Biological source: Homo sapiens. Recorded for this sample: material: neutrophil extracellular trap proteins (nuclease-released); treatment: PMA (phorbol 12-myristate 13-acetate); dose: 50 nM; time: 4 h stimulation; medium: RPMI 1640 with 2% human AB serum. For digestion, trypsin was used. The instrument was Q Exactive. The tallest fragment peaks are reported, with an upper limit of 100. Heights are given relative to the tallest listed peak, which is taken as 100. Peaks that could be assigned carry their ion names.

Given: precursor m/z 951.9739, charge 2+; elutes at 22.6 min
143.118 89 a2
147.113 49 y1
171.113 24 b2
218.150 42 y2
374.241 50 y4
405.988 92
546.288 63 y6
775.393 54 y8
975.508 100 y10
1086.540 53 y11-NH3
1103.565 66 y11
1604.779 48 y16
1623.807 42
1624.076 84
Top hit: AVQGEDTVQSLTQGDGVAK
Estimated confidence: very high
Monoisotopic mass: 1901.9330 Da; Precursor error: +0.1 ppm; Explained intensity: 75%; Backbone bonds with an ion: 9 of 18; Protein's organism: Homo sapiens; Precursor neutral mass: 1901.933 Da